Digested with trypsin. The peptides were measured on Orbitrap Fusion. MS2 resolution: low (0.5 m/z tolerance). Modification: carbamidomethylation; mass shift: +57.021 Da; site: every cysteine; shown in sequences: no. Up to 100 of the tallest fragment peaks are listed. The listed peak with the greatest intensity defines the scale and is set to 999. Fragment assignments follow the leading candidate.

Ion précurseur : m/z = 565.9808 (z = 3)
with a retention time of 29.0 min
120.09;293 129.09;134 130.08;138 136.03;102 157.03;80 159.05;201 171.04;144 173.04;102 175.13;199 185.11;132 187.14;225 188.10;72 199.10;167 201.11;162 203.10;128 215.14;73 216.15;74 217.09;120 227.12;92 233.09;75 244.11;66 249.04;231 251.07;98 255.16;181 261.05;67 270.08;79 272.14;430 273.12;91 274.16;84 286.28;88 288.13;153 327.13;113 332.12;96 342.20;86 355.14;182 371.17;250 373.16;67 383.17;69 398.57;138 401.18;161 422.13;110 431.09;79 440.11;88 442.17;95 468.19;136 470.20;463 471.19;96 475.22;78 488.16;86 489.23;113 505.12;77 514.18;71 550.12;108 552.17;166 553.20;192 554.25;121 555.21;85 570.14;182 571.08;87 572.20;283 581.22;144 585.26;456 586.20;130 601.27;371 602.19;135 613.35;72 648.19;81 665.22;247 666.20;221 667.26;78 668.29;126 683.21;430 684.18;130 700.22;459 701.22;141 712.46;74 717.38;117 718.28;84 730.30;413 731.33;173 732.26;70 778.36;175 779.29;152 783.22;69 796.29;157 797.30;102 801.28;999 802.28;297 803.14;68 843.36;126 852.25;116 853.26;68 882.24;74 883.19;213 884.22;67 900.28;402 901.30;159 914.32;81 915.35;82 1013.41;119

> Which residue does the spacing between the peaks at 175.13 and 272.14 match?
The peaks are 97.01 apart, matching proline (P) with residue mass 97.05.

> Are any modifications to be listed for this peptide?
No.

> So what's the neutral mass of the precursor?
1694.921 Da, which is the difference m/z − 1.00728 multiplied by 3.

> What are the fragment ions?
801.28 y7, 470.20 y4, 700.22 y6, 585.26 y5, 272.14 y2, 683.21 b7, 900.28 y8, 802.28 y7 isotope, 371.17 y3, 665.22 b7-H2O, 175.13 y1, 553.20 b6-NH3, 570.14 b6, 778.36 b8-H2O, 552.17 b6-H2O, 901.30 y8 isotope, 796.29 b8, 701.22 y6 isotope, 398.57 b8++, 586.20 y5 isotope, 684.18 b7 isotope, 1013.41 y9, 797.30 b8 isotope, 471.19 y4 isotope, 440.11 b5-NH3, 571.08 b6 isotope, 783.22 y7-H2O

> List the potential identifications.
- QSPSGLLLVTDDVVPR 99%

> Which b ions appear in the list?
b6, b7 and b8.